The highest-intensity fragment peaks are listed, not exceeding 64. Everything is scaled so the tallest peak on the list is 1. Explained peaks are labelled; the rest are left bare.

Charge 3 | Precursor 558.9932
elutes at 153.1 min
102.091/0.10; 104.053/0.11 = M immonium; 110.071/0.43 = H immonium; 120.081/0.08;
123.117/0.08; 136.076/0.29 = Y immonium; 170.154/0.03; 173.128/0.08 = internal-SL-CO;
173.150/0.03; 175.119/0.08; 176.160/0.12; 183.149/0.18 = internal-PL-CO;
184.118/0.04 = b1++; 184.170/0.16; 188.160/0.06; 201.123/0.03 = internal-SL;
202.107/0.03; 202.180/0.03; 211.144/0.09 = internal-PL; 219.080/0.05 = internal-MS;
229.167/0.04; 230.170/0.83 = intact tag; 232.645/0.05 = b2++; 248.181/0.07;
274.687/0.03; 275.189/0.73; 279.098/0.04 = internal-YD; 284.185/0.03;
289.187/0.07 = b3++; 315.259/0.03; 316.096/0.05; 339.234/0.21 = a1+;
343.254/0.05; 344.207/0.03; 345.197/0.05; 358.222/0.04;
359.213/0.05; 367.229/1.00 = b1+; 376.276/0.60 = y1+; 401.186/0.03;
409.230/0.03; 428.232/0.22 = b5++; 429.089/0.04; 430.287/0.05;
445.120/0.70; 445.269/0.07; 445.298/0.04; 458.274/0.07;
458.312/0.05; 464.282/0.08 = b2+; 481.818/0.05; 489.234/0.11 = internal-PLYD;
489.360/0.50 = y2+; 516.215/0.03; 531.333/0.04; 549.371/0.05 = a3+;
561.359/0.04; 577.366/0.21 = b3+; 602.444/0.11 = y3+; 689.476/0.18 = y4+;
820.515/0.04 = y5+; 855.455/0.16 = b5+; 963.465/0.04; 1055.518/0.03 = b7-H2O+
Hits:
1) (tmt)-HPLYDMSLLK(tmt) (very high)
Chemical formula: C72[13C]8H129N15[15N]2O19S
Monoisotopic mass: 1673.9580 Da
Mass error: -0.2 ppm
Cleavages seen: 8 of 9
Protein match: Prostate-specific antigen (KLK3, P07288)
Position in protein: 98-107
Specificity: one end was not made by the enzyme
Residues whose order the peaks leave open: Y4-D5

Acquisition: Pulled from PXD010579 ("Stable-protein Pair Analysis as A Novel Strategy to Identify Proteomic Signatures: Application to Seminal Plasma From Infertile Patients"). The sample was obtained from Homo sapiens. The study sought seminal plasma proteome signatures of infertile men grouped by semen parameters (normozoospermic, asthenozoospermic, oligozoospermic, azoospermic; 4 each). It used TMT 10-plex quantification in two multiplex pools, each with 8 patient samples plus a pooled internal control, and analysed stable-protein pairs. The single deposited run is one multiplexed pool mixing several patient groups. Cell-free seminal plasma; reduction with TCEP, alkylation with IAA, acetone precipitation, trypsin digestion; TMT 10-plex labelling, C18 clean-up; nano-LC C18 320 min gradient on LTQ-Orbitrap Velos, positive mode, top-50 HCD MS2. The sample: material: seminal plasma. The digestion used trypsin. The fragmentation method was HCD, and the measurements were made on LTQ Orbitrap Velos.